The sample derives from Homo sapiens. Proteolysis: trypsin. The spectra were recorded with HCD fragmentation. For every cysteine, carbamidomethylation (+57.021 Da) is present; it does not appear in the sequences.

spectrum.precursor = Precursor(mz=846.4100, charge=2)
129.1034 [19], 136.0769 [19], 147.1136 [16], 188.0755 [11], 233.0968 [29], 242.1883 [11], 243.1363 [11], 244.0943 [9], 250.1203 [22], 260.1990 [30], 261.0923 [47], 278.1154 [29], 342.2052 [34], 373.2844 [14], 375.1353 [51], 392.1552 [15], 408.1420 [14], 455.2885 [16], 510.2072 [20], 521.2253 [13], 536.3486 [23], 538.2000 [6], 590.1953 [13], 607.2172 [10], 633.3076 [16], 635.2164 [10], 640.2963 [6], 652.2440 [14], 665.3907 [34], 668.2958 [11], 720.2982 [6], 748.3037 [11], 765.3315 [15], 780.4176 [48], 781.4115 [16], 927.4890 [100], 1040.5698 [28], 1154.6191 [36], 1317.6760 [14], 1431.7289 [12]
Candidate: MENYNIFN[+0.9840]EYILK
Reliability: very strong, 99%
Molecular formula: C78H114N16O24S; Monoisotopic mass: 1690.7913 Da; Protein: Thyrotropin-releasing hormone-degrading ectoenzyme (TRHDE, Q9UKU6); Location: 816-828; Organism: Homo sapiens; Precursor neutral mass: 1690.805 Da
Matched peaks: 147.1136 y1, 260.1990 y2, 373.2844 y3, 536.3486 y4, 665.3907 y5, 780.4176 y6, 927.4890 y7, 1040.5698 y8, 1154.6191 y9, 1317.6760 y10, 1431.7289 y11, 261.0923 b2, 375.1353 b3, 538.2000 b4, 652.2440 b5, 765.3315 b6, 129.1034 y1-H2O, 242.1883 y2-H2O, 635.2164 b5-NH3, 748.3037 b6-NH3, 233.0968 a2, 510.2072 a4, 244.0943 EN internal, 250.1203 NY-CO internal, 278.1154 NY internal, 408.1420 N[+0.9840]EY internal, 521.2253 N[+0.9840]EYI internal, 136.0769 immonium Y